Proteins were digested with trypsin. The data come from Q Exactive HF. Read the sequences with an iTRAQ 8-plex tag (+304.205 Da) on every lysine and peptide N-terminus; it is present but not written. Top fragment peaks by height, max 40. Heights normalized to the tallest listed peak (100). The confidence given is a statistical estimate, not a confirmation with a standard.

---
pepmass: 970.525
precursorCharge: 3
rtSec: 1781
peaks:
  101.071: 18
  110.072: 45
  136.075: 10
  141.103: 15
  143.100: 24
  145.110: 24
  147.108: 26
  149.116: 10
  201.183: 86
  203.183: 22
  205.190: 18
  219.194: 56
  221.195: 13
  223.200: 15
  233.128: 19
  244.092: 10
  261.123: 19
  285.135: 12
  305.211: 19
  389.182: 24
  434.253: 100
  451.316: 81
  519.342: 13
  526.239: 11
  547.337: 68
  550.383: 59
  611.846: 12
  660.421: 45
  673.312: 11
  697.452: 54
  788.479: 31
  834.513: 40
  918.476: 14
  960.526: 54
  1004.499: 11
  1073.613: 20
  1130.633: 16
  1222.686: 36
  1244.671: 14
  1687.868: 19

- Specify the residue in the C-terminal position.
  Lysine (K)

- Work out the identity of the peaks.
  101.071 -> Q immonium, 110.072 -> H immonium, 136.075 -> Y immonium, 233.128 -> PY-CO internal, 244.092 -> QD internal, 261.123 -> PY internal, 285.135 -> HF internal, 305.211 -> whole tag, 389.182 -> PYQ internal, 434.253 -> b1, 451.316 -> y1, 519.342 -> a2, 526.239 -> PYQH internal, 547.337 -> b2, 550.383 -> y2, 611.846 -> y7²⁺, 660.421 -> b3, 697.452 -> y3, 788.479 -> b4, 834.513 -> y4, 960.526 -> b6, 1073.613 -> b7, 1130.633 -> b8, 1222.686 -> y7, 1244.671 -> b9, 1687.868 -> b13

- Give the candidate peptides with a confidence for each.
  EILQGDLGNTVQDPYQHFVK
Confidence: 0.99

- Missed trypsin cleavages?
  Zero missed sites.

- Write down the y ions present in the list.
  y1, y2, y3, y4 and y7.

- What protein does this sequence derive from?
  Cofilin 1 (A0A3Q1EH62), residues 60 to 79; it is shared, with other genes numbering 1.

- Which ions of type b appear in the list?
  b1, b2, b3, b4, b6, b7, b8, b9 and b13.